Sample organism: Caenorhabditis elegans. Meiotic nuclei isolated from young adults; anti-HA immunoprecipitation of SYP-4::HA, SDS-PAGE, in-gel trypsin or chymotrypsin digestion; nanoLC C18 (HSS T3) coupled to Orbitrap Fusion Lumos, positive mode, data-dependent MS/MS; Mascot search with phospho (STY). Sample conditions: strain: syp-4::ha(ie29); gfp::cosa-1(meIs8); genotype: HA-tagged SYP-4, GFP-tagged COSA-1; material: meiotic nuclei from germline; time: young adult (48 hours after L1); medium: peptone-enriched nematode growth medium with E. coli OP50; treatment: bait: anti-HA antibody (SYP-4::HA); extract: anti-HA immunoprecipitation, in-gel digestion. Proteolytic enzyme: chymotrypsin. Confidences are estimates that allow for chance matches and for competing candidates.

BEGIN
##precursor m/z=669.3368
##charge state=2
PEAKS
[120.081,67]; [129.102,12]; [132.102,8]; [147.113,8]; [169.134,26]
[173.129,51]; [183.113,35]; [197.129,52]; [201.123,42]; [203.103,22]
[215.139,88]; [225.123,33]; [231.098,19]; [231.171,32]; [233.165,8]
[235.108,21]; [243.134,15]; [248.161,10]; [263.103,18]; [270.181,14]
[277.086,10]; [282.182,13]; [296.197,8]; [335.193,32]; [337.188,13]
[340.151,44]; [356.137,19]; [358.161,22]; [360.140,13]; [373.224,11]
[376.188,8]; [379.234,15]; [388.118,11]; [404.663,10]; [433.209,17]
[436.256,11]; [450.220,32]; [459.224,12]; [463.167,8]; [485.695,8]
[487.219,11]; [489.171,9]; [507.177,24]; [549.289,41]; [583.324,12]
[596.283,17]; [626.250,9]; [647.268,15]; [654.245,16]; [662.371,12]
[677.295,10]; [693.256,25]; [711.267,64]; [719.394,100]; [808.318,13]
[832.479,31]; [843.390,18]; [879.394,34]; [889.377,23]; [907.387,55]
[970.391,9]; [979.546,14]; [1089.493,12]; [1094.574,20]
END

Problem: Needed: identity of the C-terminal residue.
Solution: Leucine or isoleucine, L/I.

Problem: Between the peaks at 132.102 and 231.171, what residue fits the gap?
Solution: The gap is 99.069, which matches valine (V), residue mass 99.068.

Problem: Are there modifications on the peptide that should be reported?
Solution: Yes. To report: oxidation on M4.

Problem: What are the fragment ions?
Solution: 132.102 y1 +L, 231.171 y2 +V, 231.098 b2 +TE, 360.140 b3 +E, 507.177 b4 +M(+15.99), 654.245 b5 +F, 711.267 b6 +G, 808.318 b7 +P, 907.387 b8 +V, 489.171 b4-H2O, 647.268 b6-CH4SO, 693.256 b6-H2O, 843.390 b8-CH4SO, 889.377 b8-H2O, 1089.493 b10-H2O, 203.103 a2, 626.250 a5, 879.394 a8, 296.197 int(PVV), 120.081 immonium F

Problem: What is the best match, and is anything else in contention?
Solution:
* TEEM(+15.99)FGPVVTVL (confidence 0.99)

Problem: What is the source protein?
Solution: Multifunctional fusion protein (alh-6, G5EC31), residues 445 to 456.

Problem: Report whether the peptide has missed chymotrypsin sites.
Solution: Cleavage was missed after F5, for a total of 1.